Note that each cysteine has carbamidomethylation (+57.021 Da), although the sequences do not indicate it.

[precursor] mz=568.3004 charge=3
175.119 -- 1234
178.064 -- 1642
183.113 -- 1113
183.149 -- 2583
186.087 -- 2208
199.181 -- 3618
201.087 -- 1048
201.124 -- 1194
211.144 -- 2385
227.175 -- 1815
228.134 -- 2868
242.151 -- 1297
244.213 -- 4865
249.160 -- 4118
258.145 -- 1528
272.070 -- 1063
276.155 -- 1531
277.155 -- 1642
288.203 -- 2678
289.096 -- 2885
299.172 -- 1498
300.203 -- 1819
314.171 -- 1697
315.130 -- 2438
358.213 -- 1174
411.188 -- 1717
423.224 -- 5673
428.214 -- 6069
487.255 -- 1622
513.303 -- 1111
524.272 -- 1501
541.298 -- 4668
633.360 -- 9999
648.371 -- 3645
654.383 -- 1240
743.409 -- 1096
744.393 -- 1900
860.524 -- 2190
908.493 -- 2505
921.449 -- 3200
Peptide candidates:
  INAELLQCQPIFEK [99%]
Molecular formula: C76H123N19O23S | Mass error: +2.0 ppm | Source protein: 60S ribosomal protein L18a (EHI_035600, C4LXZ0) | Organism: Entamoeba histolytica | Measured neutral mass: 1701.879 Da | Residues the ladder does not order: I1-N2, C8-Q9, P10-I11, E13-K14
Assignments:
276.155 → y2
423.224 → y3
633.360 → y5
921.449 → y7
228.134 → b2
299.172 → b3
428.214 → b4
541.298 → b5
654.383 → b6
258.145 → y2-18
743.409 → y6-18
744.393 → y6-17
411.188 → b4-17
524.272 → b5-17
513.303 → a5
183.149 → int PI-28
186.087 → int NA
199.181 → int LL-28
201.087 → int AE
211.144 → int PI
227.175 → int LL
242.151 → int LQ
289.096 → int QC
314.171 → int AEL
315.130 → int NAE
358.213 → int PIF
487.255 → int PIFE

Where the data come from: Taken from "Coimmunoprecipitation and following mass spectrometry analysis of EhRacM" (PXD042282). Origin (species): Entamoeba histolytica HM-1:IMSS. Experimental condition: strain: HM-1:IMSS; material: trophozoites; genotype: HA-EhRacM overexpression; treatment: DSP crosslinking; medium: BIS medium; extract: anti-HA co-immunoprecipitation eluate. Cleavage enzyme: trypsin. Instrument of acquisition: Orbitrap Fusion Lumos.